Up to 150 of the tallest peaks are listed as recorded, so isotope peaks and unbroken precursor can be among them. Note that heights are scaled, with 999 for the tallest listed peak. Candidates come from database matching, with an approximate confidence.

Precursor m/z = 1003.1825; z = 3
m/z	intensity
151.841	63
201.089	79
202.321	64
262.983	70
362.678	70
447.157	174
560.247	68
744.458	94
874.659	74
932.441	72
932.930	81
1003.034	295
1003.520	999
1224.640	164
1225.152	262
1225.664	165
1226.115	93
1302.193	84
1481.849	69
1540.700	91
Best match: AEMDIPVFHDDQHGTAVVVMAGLINSLK (low)
Observed mass: 3006.526 Da
Ion assignments:
| m/z | ion |
|---|---|
| 201.089 | b2 |
| 447.157 | b4 |
| 560.247 | b5 |
| 744.458 | y7 |
| 932.441 | b17 2+ |
| 1224.640 | y23 2+ |
| 1225.152 | y23 2+ M+1 |
| 1225.664 | y23 2+ M+2 |

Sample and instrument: The biological source of the sample is Acididesulfobacillus acetoxydans. Proteins were cut into peptides with trypsin. Measured on Orbitrap Exploris 480 (HCD).